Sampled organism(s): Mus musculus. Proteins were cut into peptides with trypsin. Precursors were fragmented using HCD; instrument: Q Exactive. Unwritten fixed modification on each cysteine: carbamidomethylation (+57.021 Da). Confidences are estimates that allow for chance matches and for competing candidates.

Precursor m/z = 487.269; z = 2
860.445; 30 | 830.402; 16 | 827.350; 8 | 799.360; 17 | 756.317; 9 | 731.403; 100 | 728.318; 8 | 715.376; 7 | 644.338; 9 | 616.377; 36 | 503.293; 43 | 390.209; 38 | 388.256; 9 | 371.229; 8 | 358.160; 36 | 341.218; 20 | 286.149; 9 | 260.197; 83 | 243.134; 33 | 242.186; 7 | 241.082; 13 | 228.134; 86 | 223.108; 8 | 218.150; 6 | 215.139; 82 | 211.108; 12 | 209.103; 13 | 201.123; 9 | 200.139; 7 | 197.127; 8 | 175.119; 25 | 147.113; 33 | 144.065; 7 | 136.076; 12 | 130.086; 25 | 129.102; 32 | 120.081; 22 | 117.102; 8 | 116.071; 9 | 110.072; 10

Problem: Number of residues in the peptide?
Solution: Peptide length = 8 residues.

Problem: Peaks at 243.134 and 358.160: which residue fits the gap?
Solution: The distance between the peaks is 115.026, which fits the residue mass of aspartate (D), 115.027.

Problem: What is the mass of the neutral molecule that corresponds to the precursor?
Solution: 972.523 Da, i.e. (m/z − 1.00728) × 2.

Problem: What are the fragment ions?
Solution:
175.119  y1 +R
390.209  y3 +SQ
503.293  y4 +L
616.377  y5 +L
731.403  y6 +D
860.445  y7 +E
243.134  b2 +LE
358.160  b3 +D
286.149  y2-NH3
215.139  a2
201.123  LS internal

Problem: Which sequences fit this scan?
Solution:
* LEDLLSQR 99%